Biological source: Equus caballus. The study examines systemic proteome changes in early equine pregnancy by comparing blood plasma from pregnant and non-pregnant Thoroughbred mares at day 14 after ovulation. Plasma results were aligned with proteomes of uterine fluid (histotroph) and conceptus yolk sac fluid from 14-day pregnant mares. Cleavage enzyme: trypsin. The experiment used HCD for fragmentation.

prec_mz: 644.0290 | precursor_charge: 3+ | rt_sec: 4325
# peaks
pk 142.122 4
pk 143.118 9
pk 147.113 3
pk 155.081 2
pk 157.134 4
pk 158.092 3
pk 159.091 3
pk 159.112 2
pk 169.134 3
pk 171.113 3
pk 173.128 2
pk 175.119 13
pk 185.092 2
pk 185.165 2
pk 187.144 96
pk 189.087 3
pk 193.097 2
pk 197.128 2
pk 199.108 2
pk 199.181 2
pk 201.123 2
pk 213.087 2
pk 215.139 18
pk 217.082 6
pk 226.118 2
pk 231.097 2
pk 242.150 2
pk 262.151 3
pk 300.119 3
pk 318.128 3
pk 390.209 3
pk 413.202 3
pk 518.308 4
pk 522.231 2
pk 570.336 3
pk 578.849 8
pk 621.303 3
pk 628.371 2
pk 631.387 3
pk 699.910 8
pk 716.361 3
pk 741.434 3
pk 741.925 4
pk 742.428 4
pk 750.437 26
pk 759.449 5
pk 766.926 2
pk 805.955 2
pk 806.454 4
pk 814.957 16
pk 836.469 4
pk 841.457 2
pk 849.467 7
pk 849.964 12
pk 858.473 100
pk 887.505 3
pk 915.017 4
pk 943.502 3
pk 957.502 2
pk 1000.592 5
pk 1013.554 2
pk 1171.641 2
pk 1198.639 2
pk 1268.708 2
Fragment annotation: y1-NH3 (158.092); internal-LS-CO (173.128); y1 (175.119); a2 (187.144); internal-SE-CO (189.087); b2-H2O (197.128); internal-LS (201.123); internal-ET-H2O (213.087); b2 (215.139); internal-SE (217.082); internal-ET (231.097); internal-LQ (242.150); y2 (262.151); internal-SET-H2O (300.119); internal-SET (318.128); y3 (390.209); b4-H2O (413.202); y4 (518.308); y9-NH3 2+ (570.336); y9 2+ (578.849); y5 (631.387); y11 2+ (699.910); y6-H2O (741.434); y12-NH3 2+ (741.925); y6-NH3 (742.428); y12 2+ (750.437); y6 (759.449); y13-H2O 2+ (805.955); y13-H2O 2+ isotope (806.454); y13 2+ (814.957); y14-H2O 2+ (849.467); y14-NH3 2+ (849.964); y14 2+ (858.473); y7 (887.505); y15 2+ (915.017); y8 (1000.592); b10 (1171.641); y10-NH3 (1268.708)
Top hit: TLSETIERLQQLKQSR
Reliability: firm, 99%
PTMs: none
Molecular formula: C81H144N26O28
Calculated monoisotopic mass: 1929.0643 Da
Error: +0.4 ppm
Explained intensity: 85%
Bond coverage: 14 of 15
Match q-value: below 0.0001
From protein: threonine--tRNA ligase (TARS1, A0A9L0SZP2)
Location: 683-698
Order not fixed by the main ion series: I6-E7